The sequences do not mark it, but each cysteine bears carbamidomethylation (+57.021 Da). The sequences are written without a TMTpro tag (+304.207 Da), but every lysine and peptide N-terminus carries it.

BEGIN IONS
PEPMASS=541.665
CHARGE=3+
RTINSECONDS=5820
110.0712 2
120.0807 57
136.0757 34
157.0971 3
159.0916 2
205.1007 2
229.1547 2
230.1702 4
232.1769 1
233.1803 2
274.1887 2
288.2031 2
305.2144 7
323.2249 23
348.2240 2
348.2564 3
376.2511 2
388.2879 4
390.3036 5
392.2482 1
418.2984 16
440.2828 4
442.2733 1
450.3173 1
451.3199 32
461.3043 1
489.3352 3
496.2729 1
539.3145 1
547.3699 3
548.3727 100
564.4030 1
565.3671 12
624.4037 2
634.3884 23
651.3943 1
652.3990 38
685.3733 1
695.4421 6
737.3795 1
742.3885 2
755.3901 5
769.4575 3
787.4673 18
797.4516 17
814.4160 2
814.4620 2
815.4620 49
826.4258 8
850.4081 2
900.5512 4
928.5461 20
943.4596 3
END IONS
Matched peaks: 120.0807 (immonium F); 136.0757 (immonium Y); 305.2144 (intact tag); 348.2240 (y3++); 390.3036 (a1); 418.2984 (b1); 451.3199 (y1); 548.3727 (y2); 565.3671 (b2); 624.4037 (a3); 634.3884 (b3-H2O); 652.3990 (b3); 695.4421 (y3); 787.4673 (a4); 797.4516 (b4-H2O); 815.4620 (b4); 900.5512 (a5); 928.5461 (b5)
Possible peptides:
#1 IFSYLFPK (firm, 99%)
Molecular formula: C69[13C]14H125N11[15N]4O17
Theoretical neutral mass: 1621.9729 Da
Matched intensity: 81%
Bonds covered: 7 of 7
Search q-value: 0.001
Termini: one end was not made by the enzyme
Order not shown by the fragments: none

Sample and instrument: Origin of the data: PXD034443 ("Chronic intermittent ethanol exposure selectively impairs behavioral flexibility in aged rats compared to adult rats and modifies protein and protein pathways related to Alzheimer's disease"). Organism: Rattus norvegicus. Conditions of this sample: material: hippocampus; time: aged (70 weeks old at start); tmt mix: ethanol gavage and water gavage rats; fraction: 12. Digestion: trypsin. Tandem mass spectra were obtained on Q Exactive HF.